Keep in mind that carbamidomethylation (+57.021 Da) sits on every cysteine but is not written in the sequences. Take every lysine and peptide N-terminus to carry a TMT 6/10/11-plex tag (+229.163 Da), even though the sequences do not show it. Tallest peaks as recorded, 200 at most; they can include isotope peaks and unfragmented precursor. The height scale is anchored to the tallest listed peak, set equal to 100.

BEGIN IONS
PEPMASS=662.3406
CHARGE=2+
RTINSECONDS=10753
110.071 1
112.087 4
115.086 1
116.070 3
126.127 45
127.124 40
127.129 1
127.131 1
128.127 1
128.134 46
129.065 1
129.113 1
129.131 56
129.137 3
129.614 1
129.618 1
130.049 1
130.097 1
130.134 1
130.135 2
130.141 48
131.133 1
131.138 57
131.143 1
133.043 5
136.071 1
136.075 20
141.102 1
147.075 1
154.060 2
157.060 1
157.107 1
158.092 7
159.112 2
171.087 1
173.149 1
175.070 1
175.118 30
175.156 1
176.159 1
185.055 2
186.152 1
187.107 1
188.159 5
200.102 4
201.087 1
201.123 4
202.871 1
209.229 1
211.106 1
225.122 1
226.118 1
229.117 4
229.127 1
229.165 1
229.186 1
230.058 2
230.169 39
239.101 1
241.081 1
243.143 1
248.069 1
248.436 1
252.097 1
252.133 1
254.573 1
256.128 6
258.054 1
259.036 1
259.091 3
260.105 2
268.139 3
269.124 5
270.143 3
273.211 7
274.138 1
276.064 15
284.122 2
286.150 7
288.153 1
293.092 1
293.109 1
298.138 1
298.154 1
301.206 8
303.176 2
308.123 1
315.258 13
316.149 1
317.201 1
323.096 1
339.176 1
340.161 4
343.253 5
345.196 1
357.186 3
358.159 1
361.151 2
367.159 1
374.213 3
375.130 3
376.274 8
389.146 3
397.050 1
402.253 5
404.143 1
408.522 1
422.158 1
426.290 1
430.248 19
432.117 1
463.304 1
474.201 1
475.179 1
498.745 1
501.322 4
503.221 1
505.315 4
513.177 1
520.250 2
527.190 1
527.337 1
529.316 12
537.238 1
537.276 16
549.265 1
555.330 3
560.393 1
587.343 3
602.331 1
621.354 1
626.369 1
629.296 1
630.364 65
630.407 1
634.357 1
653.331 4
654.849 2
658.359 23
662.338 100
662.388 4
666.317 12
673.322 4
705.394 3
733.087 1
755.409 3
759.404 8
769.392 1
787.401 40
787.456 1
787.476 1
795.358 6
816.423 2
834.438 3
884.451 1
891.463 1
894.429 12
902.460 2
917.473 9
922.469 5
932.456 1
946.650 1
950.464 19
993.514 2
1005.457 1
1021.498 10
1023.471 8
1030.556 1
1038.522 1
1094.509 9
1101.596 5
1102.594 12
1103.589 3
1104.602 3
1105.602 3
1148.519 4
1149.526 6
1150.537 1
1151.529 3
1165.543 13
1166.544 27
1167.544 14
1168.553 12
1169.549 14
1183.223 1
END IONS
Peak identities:
- 112.09: imm(R-NH3)
- 126.13: reporter
- 127.12: reporter
- 127.13: reporter
- 127.13: reporter
- 128.13: reporter
- 128.13: reporter
- 129.11: imm(R)
- 129.13: reporter
- 129.14: reporter
- 130.13: reporter
- 130.14: reporter
- 130.14: reporter
- 131.13: reporter
- 131.14: reporter
- 131.14: reporter
- 136.08: imm(Y)
- 157.11: y1-H2O
- 158.09: y1-NH3
- 175.12: y1
- 200.10: AQ internal
- 201.12: EV-CO internal
- 211.11: EV-H2O internal
- 229.12: EV internal
- 230.17: cleaved tag
- 241.08: EE-H2O internal
- 259.09: EE internal
- 273.21: a1
- 286.15: y2-NH3
- 301.21: b1
- 303.18: y2
- 357.19: y3-NH3
- 358.16: EVE internal
- 374.21: y3
- 402.25: a2
- 404.14: EEY-H2O internal
- 422.16: EEY internal
- 430.25: b2
- 501.32: a3
- 520.25: y4-NH3
- 529.32: b3
- 537.28: y4
- 630.36: a4
- 653.33: parent-H2O^2
- 658.36: b4
- 662.34: parent^2
- 666.32: y5
- 759.40: a5
- 769.39: b5-H2O
- 787.40: b5
- 795.36: y6
- 894.43: y7
- 922.47: a6
- 932.46: b6-H2O
- 950.46: b6
- 1005.46: y8-H2O
- 1021.50: b7
- 1023.47: y8
Peptide: AEVEEYAQR, 0.99
Modifications: only the fixed ones
Molecular formula: C54[13C]4H91N14[15N]O20
Calculated monoisotopic mass: 1322.6669 Da
Explained intensity: 71%
Backbone bonds with an ion: 8 of 8
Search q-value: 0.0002
Taxon: Chlamydomonas reinhardtii
Precursor neutral mass: 1322.667 Da

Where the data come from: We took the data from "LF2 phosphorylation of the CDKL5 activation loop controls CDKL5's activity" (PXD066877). The sample material stems from Chlamydomonas reinhardtii. The sample: method: TMT 6-plex, Q Exactive Plus. Digest: trypsin. Fragmentation technique: HCD.